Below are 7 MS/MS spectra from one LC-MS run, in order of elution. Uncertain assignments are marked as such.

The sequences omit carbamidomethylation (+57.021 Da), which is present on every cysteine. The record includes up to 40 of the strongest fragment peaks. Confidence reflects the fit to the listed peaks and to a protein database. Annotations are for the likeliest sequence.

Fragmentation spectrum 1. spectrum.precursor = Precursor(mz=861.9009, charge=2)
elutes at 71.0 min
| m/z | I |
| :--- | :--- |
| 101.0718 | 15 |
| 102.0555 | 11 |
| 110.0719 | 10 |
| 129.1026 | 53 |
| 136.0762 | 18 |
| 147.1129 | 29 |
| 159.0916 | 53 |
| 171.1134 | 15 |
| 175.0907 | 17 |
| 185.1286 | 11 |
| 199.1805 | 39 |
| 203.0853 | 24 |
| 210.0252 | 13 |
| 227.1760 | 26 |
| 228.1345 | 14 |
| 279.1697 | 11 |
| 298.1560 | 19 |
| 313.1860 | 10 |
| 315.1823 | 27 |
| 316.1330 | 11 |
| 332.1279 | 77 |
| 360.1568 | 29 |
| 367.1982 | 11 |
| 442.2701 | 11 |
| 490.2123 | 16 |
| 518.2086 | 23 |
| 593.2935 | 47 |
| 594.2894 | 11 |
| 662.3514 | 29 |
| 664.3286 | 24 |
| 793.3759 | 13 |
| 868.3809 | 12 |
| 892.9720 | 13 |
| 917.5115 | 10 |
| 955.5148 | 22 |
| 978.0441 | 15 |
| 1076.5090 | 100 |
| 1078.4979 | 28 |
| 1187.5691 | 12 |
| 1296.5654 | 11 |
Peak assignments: 147.1129 [y1] | 367.1982 [y3] | 593.2935 [y5] | 664.3286 [y6] | 793.3759 [y7] | 1076.5090 [y9] | 203.0853 [b2] | 332.1279 [b3] | 518.2086 [b4] | 129.1026 [y1-H2O] | 1187.5691 [y10-NH3] | 594.2894 [y10-NH3++] | 175.0907 [a2] | 490.2123 [a4] | 315.1823 [int(WK)] | 102.0555 [imm(E)] | 136.0762 [imm(Y)] | 159.0916 [imm(W)]
Possible sequences:
#1 MAEWKPWEAPEGYK isolated at M+1 90%
Mods: none
Theoretical neutral mass: 1720.7919 Da
Matched intensity: 60%
Bond coverage: 9 of 13

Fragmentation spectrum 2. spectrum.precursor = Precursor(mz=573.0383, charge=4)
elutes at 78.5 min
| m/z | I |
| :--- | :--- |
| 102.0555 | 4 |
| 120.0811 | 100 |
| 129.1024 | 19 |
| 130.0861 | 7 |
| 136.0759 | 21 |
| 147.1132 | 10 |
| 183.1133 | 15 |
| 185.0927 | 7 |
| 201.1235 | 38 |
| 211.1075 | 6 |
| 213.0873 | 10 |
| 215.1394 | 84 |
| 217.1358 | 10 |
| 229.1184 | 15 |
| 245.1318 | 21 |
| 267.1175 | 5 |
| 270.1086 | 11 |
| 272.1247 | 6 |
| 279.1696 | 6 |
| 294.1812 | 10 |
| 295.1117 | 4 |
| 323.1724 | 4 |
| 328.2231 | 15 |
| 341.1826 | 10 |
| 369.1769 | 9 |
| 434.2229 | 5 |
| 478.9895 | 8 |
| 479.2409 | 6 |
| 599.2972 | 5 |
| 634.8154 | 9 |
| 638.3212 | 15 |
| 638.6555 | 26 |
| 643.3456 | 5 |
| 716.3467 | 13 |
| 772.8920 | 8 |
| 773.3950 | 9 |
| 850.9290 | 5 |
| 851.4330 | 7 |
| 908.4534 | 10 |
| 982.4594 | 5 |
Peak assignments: 147.1132 [y1] | 294.1812 [y2] | 643.3456 [y5] | 434.2229 [y7++] | 982.4594 [y8] | 599.2972 [y10++] | 634.8154 [y11++] | 716.3467 [y12++] | 772.8920 [y13++] | 850.9290 [y15++] | 908.4534 [y16++] | 638.3212 [y17+++] | 478.9895 [y17++++] | 229.1184 [b2] | 129.1024 [y1-H2O] | 130.0861 [y1-NH3] | 211.1075 [b2-H2O] | 102.0555 [a1] | 201.1235 [a2] | 185.0927 [int(PD-CO)] | 213.0873 [int(PD)] | 270.1086 [int(PDG)] | 272.1247 [int(DGV)] | 369.1769 [int(PDGV)] | 120.0811 [imm(F)] | 136.0759 [imm(Y)] | 479.2409 [y17++++ isotope] | 638.6555 [y17+++ isotope] | 773.3950 [y13++ isotope] | 851.4330 [y15++ isotope]
Possible sequences:
#1 EVFPDGVLYASKDSHYSVFK isolated at M+1 99%
Mods: none
Theoretical neutral mass: 2287.1161 Da
Matched intensity: 70%
Bond coverage: 13 of 19

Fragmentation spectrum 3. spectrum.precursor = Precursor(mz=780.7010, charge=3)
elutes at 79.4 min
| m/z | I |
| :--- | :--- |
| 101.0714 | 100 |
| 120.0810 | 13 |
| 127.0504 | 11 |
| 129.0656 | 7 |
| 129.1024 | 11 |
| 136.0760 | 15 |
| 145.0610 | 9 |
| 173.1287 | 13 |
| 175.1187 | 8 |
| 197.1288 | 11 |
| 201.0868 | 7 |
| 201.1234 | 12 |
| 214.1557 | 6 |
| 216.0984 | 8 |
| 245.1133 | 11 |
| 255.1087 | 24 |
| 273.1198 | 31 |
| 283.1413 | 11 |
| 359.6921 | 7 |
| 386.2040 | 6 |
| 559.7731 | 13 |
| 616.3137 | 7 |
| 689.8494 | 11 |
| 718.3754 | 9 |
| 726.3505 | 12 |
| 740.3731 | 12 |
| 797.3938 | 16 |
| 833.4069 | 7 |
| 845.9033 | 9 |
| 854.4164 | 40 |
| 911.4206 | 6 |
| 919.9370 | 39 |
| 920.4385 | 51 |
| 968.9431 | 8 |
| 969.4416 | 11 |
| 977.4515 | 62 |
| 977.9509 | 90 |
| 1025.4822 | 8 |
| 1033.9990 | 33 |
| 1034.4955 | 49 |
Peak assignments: 175.1187 [y1] | 718.3754 [y5] | 359.6921 [y5++] | 833.4069 [y6] | 559.7731 [y9++] | 616.3137 [y10++] | 689.8494 [y11++] | 740.3731 [y12++] | 797.3938 [y13++] | 854.4164 [y14++] | 919.9370 [y15++] | 977.4515 [y16++] | 1033.9990 [y17++] | 145.0610 [b2] | 273.1198 [b3] | 386.2040 [b4] | 845.9033 [y14-NH3++] | 911.4206 [y15-NH3++] | 968.9431 [y16-NH3++] | 1025.4822 [y17-NH3++] | 127.0504 [b2-H2O] | 255.1087 [b3-H2O] | 216.0984 [int(SQ)] | 101.0714 [imm(Q)] | 120.0810 [imm(F)] | 920.4385 [y15++ isotope] | 969.4416 [y16-NH3++ isotope] | 977.9509 [y16++ isotope] | 1034.4955 [y17++ isotope]
Possible sequences:
#1 GSQLDMNNTFLGLDDNRLCR isolated at M+1 99%
Mods: only the fixed ones
Theoretical neutral mass: 2338.0794 Da
Matched intensity: 86%
Bond coverage: 13 of 19

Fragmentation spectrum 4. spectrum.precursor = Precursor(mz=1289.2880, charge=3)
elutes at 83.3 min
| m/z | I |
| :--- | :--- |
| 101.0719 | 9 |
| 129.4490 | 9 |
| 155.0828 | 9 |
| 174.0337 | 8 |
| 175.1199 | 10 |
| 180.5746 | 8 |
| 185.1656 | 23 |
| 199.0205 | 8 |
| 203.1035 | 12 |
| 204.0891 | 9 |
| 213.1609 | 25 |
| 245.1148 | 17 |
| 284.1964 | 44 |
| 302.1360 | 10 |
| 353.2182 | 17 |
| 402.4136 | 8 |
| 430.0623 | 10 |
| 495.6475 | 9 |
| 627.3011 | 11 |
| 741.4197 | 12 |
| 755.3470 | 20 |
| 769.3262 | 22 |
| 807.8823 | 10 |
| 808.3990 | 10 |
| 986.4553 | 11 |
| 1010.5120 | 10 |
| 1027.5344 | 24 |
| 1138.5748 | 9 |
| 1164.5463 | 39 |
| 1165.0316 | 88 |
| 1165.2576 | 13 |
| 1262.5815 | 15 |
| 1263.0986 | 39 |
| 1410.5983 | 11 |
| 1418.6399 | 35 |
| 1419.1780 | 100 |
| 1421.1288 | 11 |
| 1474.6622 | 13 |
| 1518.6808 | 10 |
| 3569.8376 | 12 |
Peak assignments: 175.1199 [y1] | 769.3262 [y6] | 807.8823 [y13++] | 986.4553 [y16++] | 1164.5463 [y20++] | 1262.5815 [y22++] | 1418.6399 [y25++] | 213.1609 [b2] | 284.1964 [b3] | 741.4197 [b7] | 1027.5344 [b10] | 1010.5120 [b10-NH3] | 185.1656 [a2] | 101.0719 [imm(Q)]
Possible sequences:
#1 LVALSEQSAQPSQPVPGSDIEDNRLVFTDTGEFCR isolated at M+3 40%
#2 LVALSEQSAQPSQ(deam)PVPGSDIEDNRLVFTDTGEFCR isolated at M+2 20%
#3 LVALSEQSAQ(deam)PSQPVPGSDIEDNRLVFTDTGEFCR isolated at M+2 15%
#4 LVALSEQSAQPSQPVPGSDIEDN(deam)RLVFTDTGEFCR isolated at M+2 15%
The extra dalton could be deamidation or an isotope peak.

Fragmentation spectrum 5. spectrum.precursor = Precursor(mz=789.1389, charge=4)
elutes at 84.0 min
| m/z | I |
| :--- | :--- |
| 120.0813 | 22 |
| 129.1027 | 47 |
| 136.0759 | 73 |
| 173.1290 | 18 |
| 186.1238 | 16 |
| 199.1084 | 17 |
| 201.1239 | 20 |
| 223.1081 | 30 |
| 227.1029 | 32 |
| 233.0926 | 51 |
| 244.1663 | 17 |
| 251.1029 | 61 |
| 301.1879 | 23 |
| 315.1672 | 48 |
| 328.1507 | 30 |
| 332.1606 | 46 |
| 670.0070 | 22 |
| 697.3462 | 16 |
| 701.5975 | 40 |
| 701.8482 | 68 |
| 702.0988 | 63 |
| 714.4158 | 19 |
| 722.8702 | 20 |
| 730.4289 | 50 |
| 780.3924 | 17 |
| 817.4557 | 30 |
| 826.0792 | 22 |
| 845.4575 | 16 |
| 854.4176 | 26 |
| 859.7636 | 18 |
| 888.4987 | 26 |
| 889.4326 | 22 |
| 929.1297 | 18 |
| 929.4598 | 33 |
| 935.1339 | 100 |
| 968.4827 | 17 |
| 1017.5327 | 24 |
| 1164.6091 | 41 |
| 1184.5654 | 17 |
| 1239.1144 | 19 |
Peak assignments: 244.1663 [y2] | 301.1879 [y3] | 714.4158 [y7] | 845.4575 [y8] | 1184.5654 [y11] | 722.8702 [y13++] | 889.4326 [y16++] | 826.0792 [y22+++] | 859.7636 [y23+++] | 935.1339 [y25+++] | 701.5975 [y25++++] | 251.1029 [b2] | 129.1027 [y1-H2O] | 233.0926 [b2-H2O] | 332.1606 [b3-H2O] | 223.1081 [a2] | 173.1290 [int(IS-CO)] | 199.1084 [int(TP)] | 201.1239 [int(IS)] | 227.1029 [int(PE)] | 328.1507 [int(PET)] | 120.0813 [imm(F)] | 136.0759 [imm(Y)] | 701.8482 [y25++++ isotope] | 702.0988 [y25++++ 2nd isotope]
Possible sequences:
#1 YSVPETPKEDTKAFDFISDHMSNVLGPK isolated at M+1 90%
Mods: none
Theoretical neutral mass: 3151.5172 Da
Matched intensity: 69%
Bond coverage: 11 of 27

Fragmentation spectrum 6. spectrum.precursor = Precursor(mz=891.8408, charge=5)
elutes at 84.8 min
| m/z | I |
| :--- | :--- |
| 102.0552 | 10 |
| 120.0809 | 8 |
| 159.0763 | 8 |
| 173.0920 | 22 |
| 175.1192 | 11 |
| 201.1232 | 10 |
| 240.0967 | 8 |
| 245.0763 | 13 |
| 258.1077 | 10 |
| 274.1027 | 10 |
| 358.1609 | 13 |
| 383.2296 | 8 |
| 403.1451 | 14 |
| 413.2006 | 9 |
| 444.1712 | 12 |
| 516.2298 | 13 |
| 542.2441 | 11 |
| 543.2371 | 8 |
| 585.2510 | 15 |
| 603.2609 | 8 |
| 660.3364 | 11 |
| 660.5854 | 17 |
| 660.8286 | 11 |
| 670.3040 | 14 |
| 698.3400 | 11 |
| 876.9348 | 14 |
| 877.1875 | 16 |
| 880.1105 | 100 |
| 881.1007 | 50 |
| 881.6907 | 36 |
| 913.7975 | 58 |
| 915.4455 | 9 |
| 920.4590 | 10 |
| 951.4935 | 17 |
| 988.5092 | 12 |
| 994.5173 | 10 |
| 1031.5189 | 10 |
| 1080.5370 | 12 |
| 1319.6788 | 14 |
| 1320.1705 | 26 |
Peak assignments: 175.1192 [y1] | 880.1105 [y22+++] | 913.7975 [y23+++] | 951.4935 [y24+++] | 159.0763 [b2] | 274.1027 [b3] | 403.1451 [b4] | 516.2298 [b5] | 603.2609 [b6] | 585.2510 [b6-H2O] | 698.3400 [b7-H2O] | 201.1232 [int(LS)] | 240.0967 [int(EQ-H2O)] | 245.0763 [int(DE)] | 258.1077 [int(EQ)] | 358.1609 [int(DEL)] | 413.2006 [int(EPSV)] | 542.2441 [int(PSVEE)] | 670.3040 [int(PSVEEQ)] | 102.0552 [imm(E)] | 120.0809 [imm(F)]
Possible sequences:
#1 SADELSLSEPSVEEQLTPEQEAELLRLDNESAFKENLHR isolated at M+2 55%

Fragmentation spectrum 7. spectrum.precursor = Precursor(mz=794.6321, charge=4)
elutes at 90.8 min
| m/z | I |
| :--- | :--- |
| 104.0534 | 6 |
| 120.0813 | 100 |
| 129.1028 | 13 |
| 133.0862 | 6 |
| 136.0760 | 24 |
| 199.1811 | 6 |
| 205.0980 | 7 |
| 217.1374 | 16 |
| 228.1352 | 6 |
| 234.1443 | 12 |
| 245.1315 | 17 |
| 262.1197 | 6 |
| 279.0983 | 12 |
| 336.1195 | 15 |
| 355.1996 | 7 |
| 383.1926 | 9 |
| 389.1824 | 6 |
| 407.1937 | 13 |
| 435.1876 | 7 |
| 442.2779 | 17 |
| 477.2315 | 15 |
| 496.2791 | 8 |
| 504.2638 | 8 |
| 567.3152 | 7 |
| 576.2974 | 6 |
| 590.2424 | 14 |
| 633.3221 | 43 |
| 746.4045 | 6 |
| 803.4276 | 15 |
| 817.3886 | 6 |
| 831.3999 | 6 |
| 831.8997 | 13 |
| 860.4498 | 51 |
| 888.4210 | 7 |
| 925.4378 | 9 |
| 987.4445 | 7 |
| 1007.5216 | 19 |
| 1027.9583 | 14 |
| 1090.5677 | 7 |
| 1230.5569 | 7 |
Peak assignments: 234.1443 [y2] | 477.2315 [y4] | 576.2974 [y5] | 633.3221 [y6] | 746.4045 [y7] | 803.4276 [y8] | 860.4498 [y9] | 1007.5216 [y10] | 504.2638 [y10++] | 279.0983 [b2] | 336.1195 [b3] | 435.1876 [b4] | 831.3999 [b16++] | 1027.9583 [b19++] | 129.1028 [y1-H2O] | 407.1937 [a4] | 205.0980 [int(FG)] | 228.1352 [int(GGL)] | 262.1197 [int(FGG)] | 590.2424 [int(PVYDD)] | 120.0813 [imm(F)] | 136.0760 [imm(Y)] | 831.8997 [b16++ isotope]
Possible sequences:
#1 YDGVFGEAQEAARAPVYDDLFGGLGVNESK isolated at M+1 90%
Mods: none
Theoretical neutral mass: 3173.4942 Da
Matched intensity: 74%
Bond coverage: 13 of 29

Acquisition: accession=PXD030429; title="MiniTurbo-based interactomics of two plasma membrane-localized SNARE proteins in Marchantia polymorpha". Source species: Marchantia polymorpha. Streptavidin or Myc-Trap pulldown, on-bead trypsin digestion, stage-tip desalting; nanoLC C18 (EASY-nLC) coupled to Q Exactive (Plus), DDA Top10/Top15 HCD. The peptides come from proteins digested with trypsin. These are HCD spectra acquired on Q Exactive.